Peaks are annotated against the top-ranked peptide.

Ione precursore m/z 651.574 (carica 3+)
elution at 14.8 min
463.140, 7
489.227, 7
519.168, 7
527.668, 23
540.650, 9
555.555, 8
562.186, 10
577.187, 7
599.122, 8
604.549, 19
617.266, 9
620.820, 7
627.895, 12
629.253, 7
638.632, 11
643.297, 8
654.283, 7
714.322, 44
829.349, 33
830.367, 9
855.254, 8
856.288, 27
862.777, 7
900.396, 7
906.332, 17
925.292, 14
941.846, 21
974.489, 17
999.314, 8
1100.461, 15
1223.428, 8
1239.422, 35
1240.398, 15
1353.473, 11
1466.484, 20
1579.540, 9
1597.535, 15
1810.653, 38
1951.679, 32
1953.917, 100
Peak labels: 617.266 is y5+, 714.322 is y6+ +P, 829.349 is y7+ +D, 900.396 is y8+ +A, 1100.461 is y10+ +AE, 1353.473 is y12+ +AE[Cation:Fe], 1597.535 is y14+ +ED, 856.288 is y15++ +N, 1810.653 is y16+ +V, 627.895 is y17+++ +A, 1239.422 is b12+, 1579.540 is y14-H2O+, 654.283 is b7-NH3+
Hits:
1. AAVNEDAEAEADPEPEDK with an iron(III) ion in place of three protons (+52.911 Da); the site is not settled [90%]
Taxon: Periconia digitata

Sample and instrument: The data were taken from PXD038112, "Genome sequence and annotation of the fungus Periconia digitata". The sample material stems from Periconia digitata. The proteins had been digested by trypsin. MS used: timsTOF Pro.